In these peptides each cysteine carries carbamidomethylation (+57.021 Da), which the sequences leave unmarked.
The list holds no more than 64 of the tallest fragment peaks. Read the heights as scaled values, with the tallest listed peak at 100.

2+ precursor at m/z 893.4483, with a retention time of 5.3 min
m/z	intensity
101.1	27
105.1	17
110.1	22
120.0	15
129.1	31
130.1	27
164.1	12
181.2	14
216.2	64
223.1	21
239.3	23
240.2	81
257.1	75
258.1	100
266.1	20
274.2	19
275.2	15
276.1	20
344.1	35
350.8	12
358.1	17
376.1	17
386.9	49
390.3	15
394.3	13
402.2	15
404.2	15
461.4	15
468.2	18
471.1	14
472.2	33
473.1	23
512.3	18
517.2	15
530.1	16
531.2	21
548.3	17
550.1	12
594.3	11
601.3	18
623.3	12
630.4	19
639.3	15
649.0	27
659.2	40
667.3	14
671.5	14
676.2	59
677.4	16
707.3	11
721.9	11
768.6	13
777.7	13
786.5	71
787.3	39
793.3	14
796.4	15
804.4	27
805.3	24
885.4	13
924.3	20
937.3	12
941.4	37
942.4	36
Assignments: y2-H2O+ at 257.1; b2+ at 216.2; y6+ at 676.2; y8+ at 941.4; b3+ at 344.1; b4+ at 472.2; y1-H2O+ at 129.1; y7+ at 804.4; immonium H at 110.1; y5-NH3+ at 531.2; y8-NH3+ at 924.3; b5-H2O+ at 601.3; y5+ at 548.3; y4+ at 461.4; immonium F at 120.0; y3+ at 404.2; y12++ at 721.9
Potential peptides:
  SQQQFLIHQQSGEQK (99%)
Modifications: none
Elemental formula: C76H120N24O26
Monoisotopic mass: 1784.8806 Da
Mass error: +0.8 ppm
Explained intensity: 32%
Bonds covered: 9 of 14
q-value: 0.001
Order not shown by the fragments: S1-Q2, F5-I7, E13-K15

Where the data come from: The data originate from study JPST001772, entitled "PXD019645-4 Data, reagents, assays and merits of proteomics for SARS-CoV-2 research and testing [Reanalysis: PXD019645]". Cell lysates digested, fractionated, analysed by LC-MS/MS on an Orbitrap Fusion Lumos. The proteins were cleaved with trypsin. The measurements were made on Orbitrap Fusion Lumos. Expect fragment mass errors of up to 0.5 m/z.